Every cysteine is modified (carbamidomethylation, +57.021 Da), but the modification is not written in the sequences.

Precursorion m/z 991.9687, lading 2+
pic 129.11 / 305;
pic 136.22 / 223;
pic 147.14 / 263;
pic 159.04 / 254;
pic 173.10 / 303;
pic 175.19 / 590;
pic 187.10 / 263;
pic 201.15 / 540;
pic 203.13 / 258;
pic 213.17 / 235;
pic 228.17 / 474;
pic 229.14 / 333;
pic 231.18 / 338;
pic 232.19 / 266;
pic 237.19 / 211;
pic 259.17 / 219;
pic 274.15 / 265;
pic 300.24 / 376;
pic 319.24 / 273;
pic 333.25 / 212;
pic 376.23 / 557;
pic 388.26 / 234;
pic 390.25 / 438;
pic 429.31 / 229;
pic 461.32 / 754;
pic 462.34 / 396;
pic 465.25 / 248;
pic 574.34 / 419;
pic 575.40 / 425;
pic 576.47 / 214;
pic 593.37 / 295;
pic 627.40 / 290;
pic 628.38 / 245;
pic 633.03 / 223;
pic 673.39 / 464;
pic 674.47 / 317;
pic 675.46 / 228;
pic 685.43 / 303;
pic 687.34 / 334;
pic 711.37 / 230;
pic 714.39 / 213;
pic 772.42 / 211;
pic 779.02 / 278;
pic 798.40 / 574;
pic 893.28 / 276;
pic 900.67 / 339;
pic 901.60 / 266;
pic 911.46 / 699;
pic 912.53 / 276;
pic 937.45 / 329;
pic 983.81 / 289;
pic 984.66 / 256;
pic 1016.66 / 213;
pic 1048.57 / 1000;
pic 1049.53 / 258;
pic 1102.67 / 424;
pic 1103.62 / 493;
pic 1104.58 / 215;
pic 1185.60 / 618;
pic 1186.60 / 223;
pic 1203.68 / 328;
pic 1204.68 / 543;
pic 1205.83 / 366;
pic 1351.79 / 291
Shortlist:
1) TESGEEFTSDQVVIAAGSR, probability 99%
Modifications: none
Formula: C82H131N23O34
Mass error: -0.0 ppm
Share of listed intensity explained: 26%
Source protein: Pyridine nucleotide-disulfide oxidoreductase dimerization region (gorA, I7G0D4)
Taxon: Mycolicibacterium smegmatis
Observed mass: 1981.923 Da
Assignments:
pic 129.11 / 305 = n/a;
pic 136.22 / 223 = n/a;
pic 147.14 / 263 = n/a;
pic 159.04 / 254 = n/a;
pic 173.10 / 303 = n/a;
pic 175.19 / 590 = y1;
pic 187.10 / 263 = n/a;
pic 201.15 / 540 = n/a;
pic 203.13 / 258 = a2;
pic 213.17 / 235 = b2-H2O;
pic 228.17 / 474 = n/a;
pic 229.14 / 333 = n/a;
pic 231.18 / 338 = b2;
pic 232.19 / 266 = n/a;
pic 237.19 / 211 = n/a;
pic 259.17 / 219 = n/a;
pic 274.15 / 265 = n/a;
pic 300.24 / 376 = b3-H2O;
pic 319.24 / 273 = y3;
pic 333.25 / 212 = n/a;
pic 376.23 / 557 = n/a;
pic 388.26 / 234 = n/a;
pic 390.25 / 438 = y4;
pic 429.31 / 229 = n/a;
pic 461.32 / 754 = y5;
pic 462.34 / 396 = n/a;
pic 465.25 / 248 = n/a;
pic 574.34 / 419 = y6;
pic 575.40 / 425 = n/a;
pic 576.47 / 214 = n/a;
pic 593.37 / 295 = y12-H2O(2+);
pic 627.40 / 290 = n/a;
pic 628.38 / 245 = n/a;
pic 633.03 / 223 = n/a;
pic 673.39 / 464 = y7;
pic 674.47 / 317 = n/a;
pic 675.46 / 228 = n/a;
pic 685.43 / 303 = n/a;
pic 687.34 / 334 = n/a;
pic 711.37 / 230 = n/a;
pic 714.39 / 213 = n/a;
pic 772.42 / 211 = y8;
pic 779.02 / 278 = n/a;
pic 798.40 / 574 = n/a;
pic 893.28 / 276 = n/a;
pic 900.67 / 339 = y9;
pic 901.60 / 266 = n/a;
pic 911.46 / 699 = n/a;
pic 912.53 / 276 = n/a;
pic 937.45 / 329 = n/a;
pic 983.81 / 289 = n/a;
pic 984.66 / 256 = n/a;
pic 1016.66 / 213 = n/a;
pic 1048.57 / 1000 = n/a;
pic 1049.53 / 258 = n/a;
pic 1102.67 / 424 = y11;
pic 1103.62 / 493 = n/a;
pic 1104.58 / 215 = n/a;
pic 1185.60 / 618 = n/a;
pic 1186.60 / 223 = n/a;
pic 1203.68 / 328 = y12;
pic 1204.68 / 543 = n/a;
pic 1205.83 / 366 = n/a;
pic 1351.79 / 291 = n/a

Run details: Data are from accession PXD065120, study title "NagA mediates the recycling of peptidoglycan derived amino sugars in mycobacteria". The sample was taken from Mycolicibacterium smegmatis. The peptides come from proteins digested with trypsin. The instrument was Orbitrap Fusion. Fragments were measured at unit resolution, so match them within 0.5 m/z.